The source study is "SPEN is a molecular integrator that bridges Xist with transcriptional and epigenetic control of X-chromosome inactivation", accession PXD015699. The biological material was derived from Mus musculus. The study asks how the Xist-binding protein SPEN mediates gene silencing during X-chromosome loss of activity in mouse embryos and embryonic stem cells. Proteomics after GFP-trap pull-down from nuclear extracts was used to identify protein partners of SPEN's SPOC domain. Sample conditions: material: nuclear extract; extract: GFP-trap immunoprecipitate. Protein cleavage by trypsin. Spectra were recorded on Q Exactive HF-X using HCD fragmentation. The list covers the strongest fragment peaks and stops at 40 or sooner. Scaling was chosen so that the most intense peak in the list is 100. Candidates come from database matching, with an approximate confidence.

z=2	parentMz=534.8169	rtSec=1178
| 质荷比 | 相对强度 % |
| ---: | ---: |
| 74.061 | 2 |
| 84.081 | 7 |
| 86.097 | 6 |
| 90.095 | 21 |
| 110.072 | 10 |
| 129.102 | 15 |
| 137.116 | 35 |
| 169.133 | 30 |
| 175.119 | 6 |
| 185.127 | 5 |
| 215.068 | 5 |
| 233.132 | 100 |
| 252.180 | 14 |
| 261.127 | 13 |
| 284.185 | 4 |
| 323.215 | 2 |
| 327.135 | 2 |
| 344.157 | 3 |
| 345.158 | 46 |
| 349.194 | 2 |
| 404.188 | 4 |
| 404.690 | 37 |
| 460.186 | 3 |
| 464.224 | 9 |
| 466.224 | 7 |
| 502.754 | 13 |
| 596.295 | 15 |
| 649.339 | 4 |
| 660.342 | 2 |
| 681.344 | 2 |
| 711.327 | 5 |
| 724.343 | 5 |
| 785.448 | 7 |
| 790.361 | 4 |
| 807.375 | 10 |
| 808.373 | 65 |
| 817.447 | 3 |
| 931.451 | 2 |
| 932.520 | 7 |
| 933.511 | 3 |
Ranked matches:
1. K(+8.01)FK(+8.01)DPNAPK(+8.01) [75%]
Observed mass: 1067.619 Da
Matched peaks:
m/z 137.116: y1-H2O
m/z 252.180: y2
m/z 284.185: b2
m/z 323.215: y3
m/z 649.339: y6
m/z 785.448: y7
m/z 817.447: b7
m/z 932.520: y8